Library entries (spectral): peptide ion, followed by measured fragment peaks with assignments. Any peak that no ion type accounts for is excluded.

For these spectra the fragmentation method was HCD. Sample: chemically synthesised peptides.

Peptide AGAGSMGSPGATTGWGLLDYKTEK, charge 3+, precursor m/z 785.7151
m/z:129.066 intensity:75 annotation:b2
m/z:129.103 intensity:32 annotation:y1-H2O
m/z:155.082 intensity:83 annotation:int PG
m/z:159.092 intensity:70 annotation:immonium W
m/z:186.087 intensity:30 annotation:int GAG
m/z:200.103 intensity:77 annotation:b3
m/z:226.119 intensity:85 annotation:int PGA
m/z:229.130 intensity:44 annotation:a4
m/z:257.124 intensity:109 annotation:b4
m/z:316.161 intensity:35 annotation:a5
m/z:326.145 intensity:132 annotation:b5-H2O
m/z:344.156 intensity:122 annotation:b5
m/z:377.204 intensity:56 annotation:y3
m/z:457.186 intensity:213 annotation:b6-H2O
m/z:475.198 intensity:103 annotation:b6
m/z:505.296 intensity:34 annotation:y4
m/z:514.207 intensity:56 annotation:b7-H2O
m/z:533.792 intensity:45 annotation:y9^2
m/z:601.239 intensity:133 annotation:b8-H2O
m/z:619.249 intensity:78 annotation:b8
m/z:626.835 intensity:28 annotation:y10^2
m/z:627.338 intensity:29 annotation:y10^2 isotope
m/z:655.346 intensity:33 annotation:y11^2
m/z:668.364 intensity:92 annotation:y5
m/z:743.030 intensity:54 annotation:y22^3
m/z:762.038 intensity:28 annotation:y23^3
m/z:762.369 intensity:46 annotation:y23^3 isotope
m/z:779.712 intensity:334 annotation:precursor-H2O^3
m/z:783.390 intensity:101 annotation:y6
m/z:820.421 intensity:45 annotation:y15^2
m/z:859.944 intensity:50 annotation:y16-H2O^2
m/z:868.947 intensity:1000 annotation:y16^2
m/z:896.474 intensity:105 annotation:y7
m/z:912.464 intensity:249 annotation:y17^2
m/z:931.970 intensity:70 annotation:y18-H2O^2
m/z:932.471 intensity:88 annotation:y18-H2O^2 isotope
m/z:940.975 intensity:941 annotation:y18^2
m/z:997.487 intensity:35 annotation:y19-H2O^2
m/z:1006.495 intensity:423 annotation:y19^2
m/z:1009.560 intensity:34 annotation:y8
m/z:1050.010 intensity:184 annotation:y20^2
m/z:1066.580 intensity:143 annotation:y9
m/z:1069.521 intensity:49 annotation:y21-H2O^2
m/z:1078.523 intensity:204 annotation:y21^2
m/z:1252.651 intensity:32 annotation:y10
m/z:1309.689 intensity:40 annotation:y11
Match probability: 99%

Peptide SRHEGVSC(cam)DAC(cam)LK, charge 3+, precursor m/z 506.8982
m/z:129.102 intensity:58 annotation:y1-H2O
m/z:133.043 intensity:38 annotation:immonium C(cam)
m/z:147.113 intensity:105 annotation:y1
m/z:191.103 intensity:30 annotation:b3^2
m/z:244.141 intensity:35 annotation:b2
m/z:248.070 intensity:77 annotation:int SC(cam)
m/z:255.625 intensity:146 annotation:b4^2
m/z:260.197 intensity:56 annotation:y2
m/z:284.135 intensity:476 annotation:b5^2
m/z:333.669 intensity:819 annotation:b6^2
m/z:363.098 intensity:30 annotation:int SC(cam)D
m/z:363.189 intensity:41 annotation:b3-H2O
m/z:368.180 intensity:242 annotation:b7-H2O^2
m/z:373.172 intensity:34 annotation:int EGVS
m/z:377.186 intensity:528 annotation:b7^2
m/z:381.199 intensity:152 annotation:b3
m/z:383.665 intensity:213 annotation:y6^2
m/z:420.228 intensity:87 annotation:y3
m/z:427.181 intensity:568 annotation:y7^2
m/z:448.195 intensity:123 annotation:b8-H2O^2
m/z:457.201 intensity:164 annotation:b8^2
m/z:476.716 intensity:50 annotation:y8^2
m/z:491.265 intensity:254 annotation:y4
m/z:500.895 intensity:710 annotation:precursor-H2O^3
m/z:510.242 intensity:103 annotation:b4
m/z:514.714 intensity:321 annotation:b9^2
m/z:550.233 intensity:77 annotation:b10^2
m/z:567.264 intensity:342 annotation:b5
m/z:569.747 intensity:43 annotation:y10^2
m/z:606.292 intensity:537 annotation:y5
m/z:630.248 intensity:152 annotation:b11^2
m/z:638.277 intensity:38 annotation:y11^2
m/z:638.337 intensity:88 annotation:a6
m/z:666.332 intensity:501 annotation:b6
m/z:686.790 intensity:77 annotation:b12^2
m/z:735.354 intensity:51 annotation:b7-H2O
m/z:753.363 intensity:64 annotation:b7
m/z:766.323 intensity:455 annotation:y6
m/z:835.342 intensity:44 annotation:y7-H2O
m/z:853.354 intensity:1000 annotation:y7
m/z:952.420 intensity:54 annotation:y8
m/z:1009.446 intensity:73 annotation:y9
Match probability: 99%

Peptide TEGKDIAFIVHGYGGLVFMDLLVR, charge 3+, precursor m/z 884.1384
m/z:120.080 intensity:197 annotation:immonium F
m/z:606.323 intensity:197 annotation:b11^2
m/z:634.841 intensity:174 annotation:b12^2
m/z:644.321 intensity:203 annotation:b6
m/z:716.370 intensity:299 annotation:b13^2
m/z:744.883 intensity:149 annotation:b14^2
m/z:745.385 intensity:182 annotation:b14^2 isotope
m/z:746.426 intensity:139 annotation:y6
m/z:773.401 intensity:144 annotation:b15^2
m/z:788.916 intensity:538 annotation:y14^2
m/z:807.444 intensity:279 annotation:y22^3
m/z:829.933 intensity:165 annotation:b16^2
m/z:838.443 intensity:158 annotation:y15^2
m/z:862.441 intensity:341 annotation:b8
m/z:875.466 intensity:1000 annotation:y7-H2O
m/z:878.131 intensity:519 annotation:precursor-H2O^3
m/z:878.451 intensity:840 annotation:precursor-NH3^3
m/z:893.487 intensity:285 annotation:y7
m/z:975.515 intensity:148 annotation:b9
m/z:992.567 intensity:175 annotation:y8
m/z:1004.047 intensity:188 annotation:y18^2
m/z:1004.544 intensity:314 annotation:y18^2 isotope
m/z:1074.588 intensity:243 annotation:b10
m/z:1118.103 intensity:324 annotation:y20^2
m/z:1266.650 intensity:197 annotation:y23-NH3^2
m/z:1439.785 intensity:228 annotation:y13
Match probability: 99%

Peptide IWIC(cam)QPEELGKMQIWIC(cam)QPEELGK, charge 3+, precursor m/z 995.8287
m/z:159.092 intensity:46 annotation:immonium W
m/z:204.134 intensity:84 annotation:y2
m/z:272.176 intensity:314 annotation:a2
m/z:274.122 intensity:72 annotation:int IC(cam)
m/z:289.097 intensity:102 annotation:int C(cam)Q
m/z:300.171 intensity:1000 annotation:b2
m/z:317.218 intensity:72 annotation:y3
m/z:356.146 intensity:36 annotation:int PEE
m/z:402.180 intensity:143 annotation:int IC(cam)Q
m/z:413.255 intensity:225 annotation:b3
m/z:446.264 intensity:42 annotation:y4
m/z:460.201 intensity:60 annotation:int WIC(cam)
m/z:545.292 intensity:43 annotation:a4
m/z:573.286 intensity:93 annotation:b4
m/z:588.260 intensity:105 annotation:int WIC(cam)Q
m/z:630.307 intensity:82 annotation:y10^2
m/z:654.344 intensity:53 annotation:y6-H2O
m/z:672.357 intensity:302 annotation:y6
m/z:701.344 intensity:211 annotation:b5
m/z:783.394 intensity:41 annotation:y7-NH3
m/z:800.417 intensity:102 annotation:y7
m/z:807.395 intensity:133 annotation:b13^2
m/z:863.936 intensity:102 annotation:b14^2
m/z:908.962 intensity:90 annotation:y15^2
m/z:956.980 intensity:80 annotation:b15^2
m/z:960.446 intensity:396 annotation:y8
m/z:965.502 intensity:72 annotation:y16^2
m/z:990.153 intensity:41 annotation:precursor-NH3^3
m/z:1013.520 intensity:62 annotation:b16^2
m/z:1030.022 intensity:38 annotation:y17^2
m/z:1056.478 intensity:65 annotation:b8
m/z:1073.530 intensity:219 annotation:y9
m/z:1143.077 intensity:888 annotation:y19^2
m/z:1169.576 intensity:65 annotation:b9
m/z:1198.594 intensity:138 annotation:y20-NH3^2
m/z:1207.107 intensity:100 annotation:y20^2
m/z:1259.612 intensity:316 annotation:y10
m/z:1261.594 intensity:55 annotation:b20-H2O^2
m/z:1278.606 intensity:49 annotation:y21-NH3^2
m/z:1287.117 intensity:412 annotation:y21^2
m/z:1343.661 intensity:415 annotation:y22^2
m/z:1372.695 intensity:88 annotation:y11
m/z:1613.787 intensity:42 annotation:b13
m/z:1726.852 intensity:43 annotation:b14
Match probability: 99%

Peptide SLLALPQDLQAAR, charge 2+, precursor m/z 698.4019
m/z:173.129 intensity:13 annotation:a2
m/z:175.119 intensity:13 annotation:y1
m/z:201.123 intensity:56 annotation:b2
m/z:298.212 intensity:21 annotation:int LLA
m/z:314.207 intensity:109 annotation:b3
m/z:317.193 intensity:15 annotation:y3
m/z:357.251 intensity:18 annotation:a4
m/z:367.234 intensity:102 annotation:b4-H2O
m/z:385.245 intensity:343 annotation:b4
m/z:445.251 intensity:12 annotation:y4
m/z:449.741 intensity:114 annotation:y8^2
m/z:470.334 intensity:105 annotation:a5
m/z:480.318 intensity:102 annotation:b5-H2O
m/z:498.329 intensity:315 annotation:b5
m/z:506.282 intensity:61 annotation:y9^2
m/z:541.803 intensity:17 annotation:y10^2
m/z:558.337 intensity:12 annotation:y5
m/z:598.344 intensity:76 annotation:y11^2
m/z:673.362 intensity:13 annotation:y6
m/z:689.400 intensity:14 annotation:precursor-H2O^2
m/z:689.889 intensity:16 annotation:precursor-NH3^2
m/z:801.416 intensity:12 annotation:y7
m/z:898.474 intensity:1000 annotation:y8
m/z:1011.559 intensity:100 annotation:y9
m/z:1082.595 intensity:72 annotation:y10
m/z:1195.683 intensity:12 annotation:y11
Match probability: 99%